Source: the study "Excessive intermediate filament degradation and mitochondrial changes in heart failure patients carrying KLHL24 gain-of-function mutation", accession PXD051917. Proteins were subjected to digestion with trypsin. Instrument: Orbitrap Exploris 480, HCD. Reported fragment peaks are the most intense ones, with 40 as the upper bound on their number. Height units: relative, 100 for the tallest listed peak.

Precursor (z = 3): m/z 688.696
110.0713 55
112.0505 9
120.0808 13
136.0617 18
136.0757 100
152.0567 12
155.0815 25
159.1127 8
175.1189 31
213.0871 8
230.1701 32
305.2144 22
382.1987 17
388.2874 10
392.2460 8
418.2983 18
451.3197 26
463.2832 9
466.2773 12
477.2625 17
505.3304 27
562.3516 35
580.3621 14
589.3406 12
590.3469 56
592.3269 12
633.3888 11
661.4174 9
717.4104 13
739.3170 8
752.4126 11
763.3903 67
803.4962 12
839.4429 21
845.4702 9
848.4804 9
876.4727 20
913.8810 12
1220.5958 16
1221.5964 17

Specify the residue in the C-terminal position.
Lysine [K].

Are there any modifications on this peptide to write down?
Yes, modified as follows: a TMTpro tag on the N-terminus and a TMTpro tag on K14.

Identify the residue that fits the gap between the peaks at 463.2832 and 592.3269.
That is a gap of 129.0437, so it matches glutamate (E) (residue mass 129.0426).

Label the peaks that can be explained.
- 451.3197: y1 +K(+304.21)
- 580.3621: y2 +E
- 752.4126: y4 +GD
- 839.4429: y5 +S
- 392.2460: b1 +(+304.21)-S
- 463.2832: b2 +A
- 592.3269: b3 +E
- 763.3903: b5 +NG
- 876.4727: b6 +I
- 562.3516: y2-H2O
- 848.4804: a6
- 136.0757: Imm-Y
- 305.2144: cleaved tag

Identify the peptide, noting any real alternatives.
(+304.21)-SAENGIYSVSGDEK(+304.21) (0.99)